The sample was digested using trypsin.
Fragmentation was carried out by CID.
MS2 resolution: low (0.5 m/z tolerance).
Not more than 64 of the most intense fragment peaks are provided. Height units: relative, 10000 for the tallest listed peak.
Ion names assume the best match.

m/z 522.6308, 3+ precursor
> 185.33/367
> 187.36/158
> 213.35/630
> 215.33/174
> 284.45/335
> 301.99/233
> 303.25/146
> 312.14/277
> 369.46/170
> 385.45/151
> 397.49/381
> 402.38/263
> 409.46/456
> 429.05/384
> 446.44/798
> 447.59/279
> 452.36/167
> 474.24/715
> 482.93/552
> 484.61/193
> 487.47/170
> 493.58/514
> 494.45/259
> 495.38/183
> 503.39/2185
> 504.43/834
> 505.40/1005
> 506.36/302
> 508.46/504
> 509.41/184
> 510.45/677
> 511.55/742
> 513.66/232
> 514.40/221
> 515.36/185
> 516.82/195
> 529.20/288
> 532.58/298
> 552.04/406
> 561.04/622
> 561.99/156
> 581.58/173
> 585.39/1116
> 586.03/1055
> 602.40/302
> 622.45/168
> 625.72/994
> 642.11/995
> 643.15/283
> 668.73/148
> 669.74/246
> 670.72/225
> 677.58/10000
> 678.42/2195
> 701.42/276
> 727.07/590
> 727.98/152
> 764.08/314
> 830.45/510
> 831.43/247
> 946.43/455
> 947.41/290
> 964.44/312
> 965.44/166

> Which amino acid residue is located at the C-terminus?
R, arginine.

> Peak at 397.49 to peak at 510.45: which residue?
They sit 112.96 apart, and that matches leucine or isoleucine (L/I) (residue mass 113.08).

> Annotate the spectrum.
y(4) 508.46 | y(7)^2+ 429.05 | y(9)^2+ 529.20 | y(10)^2+ 585.39 | y(11)^2+ 642.11 | y(12)^2+ 677.58 | y(13)^2+ 727.07 | b(2) 213.35 | b(3) 284.45 | b(4) 397.49 | b(5) 510.45 | a(2) 185.33 | y(4) isotope 509.41

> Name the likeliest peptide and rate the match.
IVALLAESFNPHVR [99%]

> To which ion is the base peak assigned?
m/z 677.58 is due to y(12)^2+, that is, the last 12 residues (ALLAESFNPHVR), charge 2+.